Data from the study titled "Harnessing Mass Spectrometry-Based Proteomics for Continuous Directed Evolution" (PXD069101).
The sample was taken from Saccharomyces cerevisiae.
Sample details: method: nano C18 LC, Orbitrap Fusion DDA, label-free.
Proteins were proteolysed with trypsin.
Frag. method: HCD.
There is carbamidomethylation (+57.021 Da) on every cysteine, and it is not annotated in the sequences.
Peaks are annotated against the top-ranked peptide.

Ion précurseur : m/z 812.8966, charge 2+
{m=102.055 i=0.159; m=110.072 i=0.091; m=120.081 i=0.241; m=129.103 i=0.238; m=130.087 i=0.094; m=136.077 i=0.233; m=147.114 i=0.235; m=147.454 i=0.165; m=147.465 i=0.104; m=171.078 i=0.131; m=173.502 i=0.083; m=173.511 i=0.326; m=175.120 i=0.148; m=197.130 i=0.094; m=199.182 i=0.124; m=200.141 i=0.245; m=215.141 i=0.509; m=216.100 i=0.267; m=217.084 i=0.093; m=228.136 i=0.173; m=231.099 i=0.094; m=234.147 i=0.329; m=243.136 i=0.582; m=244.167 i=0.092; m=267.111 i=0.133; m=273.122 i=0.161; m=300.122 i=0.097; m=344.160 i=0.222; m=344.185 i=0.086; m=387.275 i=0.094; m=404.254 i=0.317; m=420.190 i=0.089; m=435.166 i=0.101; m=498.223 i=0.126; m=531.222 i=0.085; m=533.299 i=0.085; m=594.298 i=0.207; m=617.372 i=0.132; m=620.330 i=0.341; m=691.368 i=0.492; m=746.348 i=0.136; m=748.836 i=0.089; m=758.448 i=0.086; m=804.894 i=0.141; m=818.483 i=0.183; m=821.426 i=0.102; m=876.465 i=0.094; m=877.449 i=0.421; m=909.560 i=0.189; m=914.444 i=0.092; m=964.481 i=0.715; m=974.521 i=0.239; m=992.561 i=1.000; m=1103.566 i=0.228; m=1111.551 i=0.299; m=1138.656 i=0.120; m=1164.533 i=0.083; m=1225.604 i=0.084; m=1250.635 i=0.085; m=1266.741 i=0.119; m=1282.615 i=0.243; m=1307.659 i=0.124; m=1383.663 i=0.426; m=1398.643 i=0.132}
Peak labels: 175.120: y1 +R; 387.275: y3 +LV; 758.448: y6 +EEI; 974.521: y8 +SE; 1103.566: y9 +E; 1250.635: y10 +F; 1307.659: y11 +G; 171.078: b2-H2O; 300.122: b3-H2O; 102.055: Imm-E; 120.081: Imm-F
Top candidate: STEGFESEEEILVR
Reliability: 90%
Could also be: none
PTMs: none
Formula: C69H109N17O28
Theoretical neutral mass: 1623.7628 Da
Error: +9.7 ppm
Bond coverage: 7 of 13
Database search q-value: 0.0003
Protein match: Acetyl-CoA carboxylase (ACC1, Q00955)
Protein's organism: Saccharomyces cerevisiae
Precursor neutral mass: 1623.779 Da
Stretches of unproven order: S1-E3, S7-E8, E9-I11, L12-V13